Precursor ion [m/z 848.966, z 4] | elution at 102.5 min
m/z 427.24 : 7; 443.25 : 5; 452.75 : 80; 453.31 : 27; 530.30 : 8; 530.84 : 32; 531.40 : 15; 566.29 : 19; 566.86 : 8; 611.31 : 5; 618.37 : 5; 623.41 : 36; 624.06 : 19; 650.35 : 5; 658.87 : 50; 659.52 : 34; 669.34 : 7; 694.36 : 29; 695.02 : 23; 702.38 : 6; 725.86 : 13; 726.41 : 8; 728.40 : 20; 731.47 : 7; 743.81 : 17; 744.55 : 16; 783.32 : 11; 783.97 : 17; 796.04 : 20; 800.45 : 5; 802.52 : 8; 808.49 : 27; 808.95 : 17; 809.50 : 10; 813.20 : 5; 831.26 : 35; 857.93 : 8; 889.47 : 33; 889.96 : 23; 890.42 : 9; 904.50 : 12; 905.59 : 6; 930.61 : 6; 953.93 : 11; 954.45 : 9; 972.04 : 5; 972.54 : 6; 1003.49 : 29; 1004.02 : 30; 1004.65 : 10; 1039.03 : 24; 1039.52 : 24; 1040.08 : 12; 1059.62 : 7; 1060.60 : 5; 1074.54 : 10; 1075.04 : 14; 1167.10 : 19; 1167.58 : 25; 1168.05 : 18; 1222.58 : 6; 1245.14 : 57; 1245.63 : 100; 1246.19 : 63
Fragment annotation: y2 +C[+57.0215]K[+304.2071] = 611.31, y5 +PPV = 904.50, y5++ = 452.75, y6++ +R = 530.84, y8 +NA = 1245.63, y8++ = 623.41, y9++ +A = 658.87, y10++ +A = 694.36, y12++ +EV = 808.49, y13++ +V = 857.93, y15++ +DL = 972.04, b3 +[+304.2071]-ALE = 618.37, b4 +L = 731.47, b5 +A = 802.52, b6 +Q = 930.61, b7 +E = 1059.62, b8 +Y = 1222.58, b13++ = 889.47, b14++ +E = 953.93, b15++ +V = 1004.02, b16++ +A = 1039.52, b17++ +A = 1075.04, b19++ +NA = 1167.10, b20++ +R = 1245.14, b12-H2O++ = 831.26, y5 13C = 905.59
Top candidate: [+304.2071]-ALELAQEYDLDLVEVAANARPPVC[+57.0215]K[+304.2071], very high, 99%
Elemental formula: C138[13C]14H248N34[15N]4O46S | Calculated monoisotopic mass: 3391.8307 Da | Cleavages seen: 16 of 24 | Measured neutral mass: 3391.835 Da | Order not shown by the fragments: A1-E3, D9-L10, D11-L12, N18-A19, P21-V23, C24-K25

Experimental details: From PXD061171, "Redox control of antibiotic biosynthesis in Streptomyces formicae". Sampled organism(s): Streptomyces formicae. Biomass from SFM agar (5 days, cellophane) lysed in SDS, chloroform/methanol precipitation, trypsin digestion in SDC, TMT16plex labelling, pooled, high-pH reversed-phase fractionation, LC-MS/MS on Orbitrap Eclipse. Conditions of this sample: material: whole-cell biomass; medium: SFM agar; time: 5 days growth. Enzymatic digestion was performed using trypsin. Instrument: Orbitrap Eclipse, CID. Fragments were measured at unit resolution, so match them within 0.5 m/z.